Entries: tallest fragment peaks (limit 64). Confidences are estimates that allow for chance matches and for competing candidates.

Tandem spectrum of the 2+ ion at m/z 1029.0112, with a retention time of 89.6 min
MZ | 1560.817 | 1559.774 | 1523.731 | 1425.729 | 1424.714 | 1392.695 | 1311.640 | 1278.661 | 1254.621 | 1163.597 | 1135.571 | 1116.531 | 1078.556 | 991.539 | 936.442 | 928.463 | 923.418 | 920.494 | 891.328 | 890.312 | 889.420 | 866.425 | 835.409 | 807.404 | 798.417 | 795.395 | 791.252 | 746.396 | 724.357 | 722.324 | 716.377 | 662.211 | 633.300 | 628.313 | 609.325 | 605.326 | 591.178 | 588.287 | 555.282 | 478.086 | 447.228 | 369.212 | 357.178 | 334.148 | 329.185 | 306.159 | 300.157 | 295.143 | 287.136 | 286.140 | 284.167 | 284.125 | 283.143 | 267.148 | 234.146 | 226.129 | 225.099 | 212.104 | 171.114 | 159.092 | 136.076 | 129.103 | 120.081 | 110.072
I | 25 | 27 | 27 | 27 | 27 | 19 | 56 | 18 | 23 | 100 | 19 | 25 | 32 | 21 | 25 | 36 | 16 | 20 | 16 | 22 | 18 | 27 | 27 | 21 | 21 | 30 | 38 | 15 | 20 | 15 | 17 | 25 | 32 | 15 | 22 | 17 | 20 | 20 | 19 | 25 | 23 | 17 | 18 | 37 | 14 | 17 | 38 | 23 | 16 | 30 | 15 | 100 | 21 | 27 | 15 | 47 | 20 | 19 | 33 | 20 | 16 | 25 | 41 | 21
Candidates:
#1 LGEFWLGNDNIHALTAQGT: 90%
Modified residues: none
Bonds covered: 7 of 18
Protein's organism: Homo sapiens
Precursor neutral mass: 2056.008 Da
Residues the ladder does not order: L1-G2, N8-I11, H12-T19
Matched peaks:
- imm. H, 110.07
- imm. F, 120.08
- imm. W, 159.09
- b2, 171.11
- y3-H2O, 287.14
- b3, 300.16
- b4, 447.23
- b5, 633.30
- b6, 746.40
- y8, 798.42
- y12, 1254.62
- y13, 1311.64
- y14, 1424.71
- y14+i, 1425.73

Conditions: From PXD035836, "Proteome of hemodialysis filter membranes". Sample organism: Homo sapiens. The sample: material: hemodialysis membrane eluate; clinical group: end stage renal disease; treatment: hemodialysis; extract: chaotropic buffer elution; time: day 5; method: Orbitrap Exploris 480 with FAIMS. Protease: trypsin. Dissociation method: HCD.